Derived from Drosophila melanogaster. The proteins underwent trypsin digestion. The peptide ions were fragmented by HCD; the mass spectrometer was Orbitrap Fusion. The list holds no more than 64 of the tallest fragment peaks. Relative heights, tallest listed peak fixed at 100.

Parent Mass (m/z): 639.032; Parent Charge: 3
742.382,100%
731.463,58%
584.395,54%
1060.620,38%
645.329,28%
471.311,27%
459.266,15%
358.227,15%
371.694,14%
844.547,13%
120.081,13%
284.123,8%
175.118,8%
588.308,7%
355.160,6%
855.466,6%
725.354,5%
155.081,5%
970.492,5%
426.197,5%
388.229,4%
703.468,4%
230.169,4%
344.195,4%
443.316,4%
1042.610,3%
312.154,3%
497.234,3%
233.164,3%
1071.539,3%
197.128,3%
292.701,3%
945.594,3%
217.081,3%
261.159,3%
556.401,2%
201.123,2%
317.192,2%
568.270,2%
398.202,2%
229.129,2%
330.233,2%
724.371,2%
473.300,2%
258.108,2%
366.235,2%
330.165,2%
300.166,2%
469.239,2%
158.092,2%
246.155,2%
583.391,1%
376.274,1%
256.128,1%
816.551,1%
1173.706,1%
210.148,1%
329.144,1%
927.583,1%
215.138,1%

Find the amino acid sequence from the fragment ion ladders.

From precursor m/z 639.032 and charge 3+, the neutral mass comes to 1914.074 Da.

y series | from C-terminus | start H2O + H+ (19.018):
y1 175.118: +156.100 = R
y2 246.155: +71.037 = A
y3 317.192: +71.037 = A
y4 388.229: +71.037 = A
y5 459.266: +71.037 = A
y6 588.308: +129.042 = E
y7 645.329: +57.021 = G
y8 742.382: +97.053 = P
y9 855.466: +113.084 = L/I
y10 970.492: +115.026 = D
y11 1071.539: +101.047 = T
Gap between the last y ion and the whole peptide (MH+): 843.54 = a gap that this step does not resolve

Reading from the N-terminal end, the b series starts at a proton (1.007):
b1 358.227: +357.220 = Q with the terminal +229.16
b2 471.311: +113.084 = L/I
b3 584.395: +113.084 = L/I
b4 731.463: +147.068 = F
b5 844.547: +113.084 = L/I
b6 945.594: +101.047 = T
b7 1060.620: +115.026 = D
b8 1173.706: +113.086 = L/I

Calculated mass 1914.078 Da; matched peptide [TMT6plex]-QILFLTDIPGEAAAAR. The mass differences alone cannot distinguish L from I.

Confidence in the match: 0.99
Matched peaks:
* 120.08 = imm(F)
* 155.08 = internal-PG
* 158.09 = y1-NH3
* 175.12 = y1
* 197.13 = internal-LT-H2O
* 215.14 = internal-LT
* 217.08 = internal-TD
* 229.13 = y2-NH3
* 230.17 = whole tag
* 233.16 = internal-LF-CO
* 246.16 = y2
* 258.11 = internal-GEA
* 261.16 = internal-LF
* 284.12 = internal-PGE
* 300.17 = y3-NH3
* 312.15 = internal-LTD-H2O
* 317.19 = y3
* 329.14 = internal-GEAA
* 330.17 = internal-LTD
* 330.23 = a1
* 355.16 = internal-PGEA
* 358.23 = b1
* 371.69 = y8++
* 388.23 = y4
* 426.20 = internal-PGEAA
* 443.32 = a2
* 459.27 = y5
* 471.31 = b2
* 497.23 = internal-PGEAAA
* 556.40 = a3
* 584.40 = b3
* 588.31 = y6
* 645.33 = y7
* 703.47 = a4
* 724.37 = y8-H2O
* 725.35 = y8-NH3
* 731.46 = b4
* 742.38 = y8
* 816.55 = a5
* 844.55 = b5
* 855.47 = y9
* 927.58 = b6-H2O
* 945.59 = b6
* 970.49 = y10
* 1042.61 = b7-H2O
* 1060.62 = b7
* 1071.54 = y11
* 1173.71 = b8